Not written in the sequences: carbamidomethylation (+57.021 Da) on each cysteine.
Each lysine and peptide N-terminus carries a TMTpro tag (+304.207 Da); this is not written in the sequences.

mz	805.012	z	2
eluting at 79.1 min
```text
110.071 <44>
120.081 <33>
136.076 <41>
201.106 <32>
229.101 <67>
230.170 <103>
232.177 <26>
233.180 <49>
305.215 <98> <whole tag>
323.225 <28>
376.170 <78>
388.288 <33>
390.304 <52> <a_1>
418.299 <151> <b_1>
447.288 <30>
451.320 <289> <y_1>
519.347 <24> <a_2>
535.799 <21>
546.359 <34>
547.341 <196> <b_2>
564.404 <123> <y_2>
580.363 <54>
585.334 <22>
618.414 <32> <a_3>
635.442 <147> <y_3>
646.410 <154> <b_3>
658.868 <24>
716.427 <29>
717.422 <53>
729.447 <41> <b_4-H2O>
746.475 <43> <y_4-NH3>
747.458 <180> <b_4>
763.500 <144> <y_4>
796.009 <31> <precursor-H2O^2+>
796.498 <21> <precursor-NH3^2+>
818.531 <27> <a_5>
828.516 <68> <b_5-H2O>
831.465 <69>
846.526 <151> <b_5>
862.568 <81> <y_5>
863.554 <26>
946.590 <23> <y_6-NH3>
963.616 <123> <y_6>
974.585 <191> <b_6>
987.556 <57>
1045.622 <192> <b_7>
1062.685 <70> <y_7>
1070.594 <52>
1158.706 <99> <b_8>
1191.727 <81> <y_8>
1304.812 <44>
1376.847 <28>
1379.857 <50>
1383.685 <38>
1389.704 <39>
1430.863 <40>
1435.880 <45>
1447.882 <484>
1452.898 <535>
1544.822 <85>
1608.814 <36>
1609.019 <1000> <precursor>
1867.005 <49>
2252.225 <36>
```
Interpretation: LEVTVQALK
Match confidence: high, 99%
Molecular formula: C61[13C]14H131N13[15N]4O20
Calculated monoisotopic mass: 1608.0107 Da
Bond coverage: 8 of 8
Protein: Myosin heavy chain 14 (Myh14, A0A8I6A9A3)
Location: 1627-1635
Taxon: Rattus norvegicus
Measured neutral mass: 1608.009 Da
Order not shown by the fragments: none

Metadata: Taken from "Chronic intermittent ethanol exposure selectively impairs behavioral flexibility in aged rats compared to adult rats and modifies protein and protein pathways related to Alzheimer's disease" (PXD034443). Species of origin: Rattus norvegicus. Conditions of this sample: material: hippocampus; time: young adult (8 weeks old at start); tmt mix: ethanol gavage and water gavage rats; fraction: 11. Digestion enzyme: trypsin. Instrument used: Q Exactive HF.